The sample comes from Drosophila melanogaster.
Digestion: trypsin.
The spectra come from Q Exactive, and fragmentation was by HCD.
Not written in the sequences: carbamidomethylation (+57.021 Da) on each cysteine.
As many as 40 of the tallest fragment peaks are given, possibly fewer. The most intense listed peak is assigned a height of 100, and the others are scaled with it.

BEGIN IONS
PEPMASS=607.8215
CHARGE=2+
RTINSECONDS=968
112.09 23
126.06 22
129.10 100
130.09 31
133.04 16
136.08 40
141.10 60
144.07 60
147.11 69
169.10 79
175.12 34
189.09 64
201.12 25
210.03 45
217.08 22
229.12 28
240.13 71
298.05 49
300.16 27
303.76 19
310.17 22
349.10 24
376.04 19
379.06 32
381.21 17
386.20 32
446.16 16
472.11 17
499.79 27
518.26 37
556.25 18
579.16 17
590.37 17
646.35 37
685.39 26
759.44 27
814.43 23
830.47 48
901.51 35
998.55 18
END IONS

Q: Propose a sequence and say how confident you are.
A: DTPAALKDQQK 99%

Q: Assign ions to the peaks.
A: {"y(1) +K": 147.11, "y(4) +DQQ": 518.26, "y(5) +K": 646.35, "y(6) +L": 759.44, "y(7) +A": 830.47, "y(8) +A": 901.51, "y(9) +P": 998.55, "y(9) 2+": 499.79, "b(2) +DT": 217.08, "y(1)-H2O": 129.10, "y(1)-NH3": 130.09, "y(3)-NH3": 386.20, "a(2)": 189.09, "internal-PAA": 240.13}